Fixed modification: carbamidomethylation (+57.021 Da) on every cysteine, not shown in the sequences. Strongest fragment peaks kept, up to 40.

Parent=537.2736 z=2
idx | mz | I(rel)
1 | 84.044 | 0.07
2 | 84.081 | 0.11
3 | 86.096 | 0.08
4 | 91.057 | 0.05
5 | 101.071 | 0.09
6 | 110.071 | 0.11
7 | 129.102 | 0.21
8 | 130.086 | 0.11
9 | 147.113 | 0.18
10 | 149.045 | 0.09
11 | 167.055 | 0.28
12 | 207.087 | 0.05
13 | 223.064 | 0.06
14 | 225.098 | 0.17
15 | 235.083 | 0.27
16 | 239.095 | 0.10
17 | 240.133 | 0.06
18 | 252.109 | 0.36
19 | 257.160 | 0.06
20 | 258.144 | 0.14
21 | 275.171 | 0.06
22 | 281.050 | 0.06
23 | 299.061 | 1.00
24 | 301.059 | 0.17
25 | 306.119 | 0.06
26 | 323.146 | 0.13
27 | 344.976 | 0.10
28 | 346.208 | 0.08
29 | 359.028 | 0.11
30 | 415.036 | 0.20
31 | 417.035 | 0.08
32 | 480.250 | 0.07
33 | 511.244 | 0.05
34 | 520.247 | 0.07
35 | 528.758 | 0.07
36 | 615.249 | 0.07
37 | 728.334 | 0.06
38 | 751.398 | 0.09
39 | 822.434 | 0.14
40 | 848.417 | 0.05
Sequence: NHAYEIAQK (near certain)
Modifications: none; Theoretical neutral mass: 1072.5302 Da; Precursor mass error: +2.3 ppm; Intensity explained: 49%; Cleavages seen: 7 of 8; Taxon: Helicobacter pylori; Precursor neutral mass: 1072.533 Da; Residues the ladder does not order: Y4-E5
Assigned peaks:
252.109,b2
235.083,b2-NH3
129.102,y1-H2O
147.113,y1
258.144,y2-NH3
822.434,y7
323.146,b3
110.071,Imm-H
130.086,y1-NH3
84.081,Imm-K-NH3
751.398,y6
101.071,Imm-Q
346.208,y3
86.096,Imm-L/I
480.250,y8++
615.249,b5
528.758,prec-NH3++
84.044,Imm-E-H2O
728.334,b6
306.119,b3-NH3
275.171,y2
257.160,y2-H2O

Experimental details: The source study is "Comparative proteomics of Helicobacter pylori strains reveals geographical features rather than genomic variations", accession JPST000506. Sample conditions: organism: Helicobacter pylori. Proteolysis: trypsin.